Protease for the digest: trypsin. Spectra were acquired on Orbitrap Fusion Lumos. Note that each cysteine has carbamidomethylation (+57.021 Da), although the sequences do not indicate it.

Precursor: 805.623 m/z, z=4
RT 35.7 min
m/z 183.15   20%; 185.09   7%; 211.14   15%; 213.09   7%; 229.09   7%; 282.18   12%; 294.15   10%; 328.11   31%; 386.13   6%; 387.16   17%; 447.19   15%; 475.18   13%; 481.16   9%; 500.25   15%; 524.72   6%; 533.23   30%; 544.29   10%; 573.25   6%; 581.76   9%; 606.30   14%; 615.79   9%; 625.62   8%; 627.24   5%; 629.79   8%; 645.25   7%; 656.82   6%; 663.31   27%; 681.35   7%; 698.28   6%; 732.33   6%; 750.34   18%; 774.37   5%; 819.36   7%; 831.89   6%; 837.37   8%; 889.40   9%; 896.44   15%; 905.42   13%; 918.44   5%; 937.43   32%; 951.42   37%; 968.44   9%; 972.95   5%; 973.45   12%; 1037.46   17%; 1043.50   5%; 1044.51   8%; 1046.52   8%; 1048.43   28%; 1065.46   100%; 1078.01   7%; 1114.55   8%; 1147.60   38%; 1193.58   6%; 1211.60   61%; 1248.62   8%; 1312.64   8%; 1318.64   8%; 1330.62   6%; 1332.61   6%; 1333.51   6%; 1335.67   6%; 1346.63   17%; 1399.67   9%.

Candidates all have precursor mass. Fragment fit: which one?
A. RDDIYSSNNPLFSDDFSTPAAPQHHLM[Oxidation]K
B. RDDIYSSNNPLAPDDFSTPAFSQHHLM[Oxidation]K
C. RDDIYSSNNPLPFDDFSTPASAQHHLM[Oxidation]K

B: RDDIYSSNNPLAPDDFSTPAFSQHHLM[Oxidation]K. Ion types: b and y; matched: 14 for A, 24 for B and 14 for C.

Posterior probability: 0.99
Identified fragments: 183.15 [int. PL-CO] | 185.09 [int. PD-CO] | 211.14 [int. PL] | 213.09 [int. PD] | 229.09 [int. NN] | 282.18 [int. PLA] | 294.15 [y(2)] | 328.11 [int. PDD] | 387.16 [b(3)] | 475.18 [int. PDDF] | 500.25 [b(4)] | 524.72 [b(9)-NH3²⁺] | 533.23 [b(9)²⁺] | 544.29 [y(4)] | 573.25 [b(10)-NH3²⁺] | 581.76 [b(10)²⁺] | 606.30 [y(10)²⁺] | 629.79 [b(11)-NH3²⁺] | 656.82 [y(11)²⁺] | 663.31 [b(5)] | 681.35 [y(5)] | 732.33 [b(6)-H2O] | 750.34 [b(6)] | 819.36 [b(7)-H2O] | 837.37 [b(7)] | 896.44 [y(7)] | 905.42 [y(16)-CH4SO²⁺] | 937.43 [y(16)²⁺] | 951.42 [b(8)] | 972.95 [y(17)²⁺] | 973.45 [y(17)²⁺ M+1] | 1037.46 [a(9)] | 1043.50 [y(8)] | 1048.43 [b(9)-NH3] | 1065.46 [b(9)] | 1078.01 [y(19)²⁺] | 1114.55 [y(9)] | 1147.60 [y(10)-CH4SO] | 1193.58 [y(10)-H2O] | 1211.60 [y(10)] | 1312.64 [y(11)] | 1318.64 [a(12)] | 1346.63 [b(12)] | 1399.67 [y(12)]